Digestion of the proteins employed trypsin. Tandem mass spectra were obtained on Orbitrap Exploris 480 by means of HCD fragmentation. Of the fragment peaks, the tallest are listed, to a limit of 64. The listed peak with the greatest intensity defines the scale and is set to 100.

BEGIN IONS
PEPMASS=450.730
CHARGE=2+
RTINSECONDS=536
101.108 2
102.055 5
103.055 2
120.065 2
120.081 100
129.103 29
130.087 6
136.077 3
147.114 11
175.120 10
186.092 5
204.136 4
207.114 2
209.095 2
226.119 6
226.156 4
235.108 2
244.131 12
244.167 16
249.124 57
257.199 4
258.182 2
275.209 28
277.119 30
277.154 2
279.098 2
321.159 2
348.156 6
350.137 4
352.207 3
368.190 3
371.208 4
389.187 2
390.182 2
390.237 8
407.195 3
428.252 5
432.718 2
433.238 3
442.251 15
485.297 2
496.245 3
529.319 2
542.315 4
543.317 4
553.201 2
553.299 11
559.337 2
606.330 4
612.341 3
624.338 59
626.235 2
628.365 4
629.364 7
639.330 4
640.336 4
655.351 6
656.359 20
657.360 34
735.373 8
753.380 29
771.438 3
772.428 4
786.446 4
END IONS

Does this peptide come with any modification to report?
Modifications to report: none.

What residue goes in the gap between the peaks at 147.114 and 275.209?
gap=128.095; residue=lysine (K); residue mass=128.095

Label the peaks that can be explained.
y1 (147.11) | y2 (275.21) | y3 (390.24) | y4 (553.30) | y4(2+) (277.15) | y5 (624.34) | y6 (753.38) | b2 (277.12) | b3 (348.16) | y1-18 (129.10) | y1-17 (130.09) | y2-18 (257.20) | y2-17 (258.18) | y5-18 (606.33) | y6-18 (735.37) | y6-18(2+) (368.19) | a2 (249.12) | AY-28 internal (207.11) | AY internal (235.11) | DK internal (244.13) | YD internal (279.10) | AYD internal (350.14) | YDK internal (407.20) | imm K (101.11) | imm E (102.06) | imm F (120.08) | imm Y (136.08)

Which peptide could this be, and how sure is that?
FEAYDKK
Chance of being right: 99%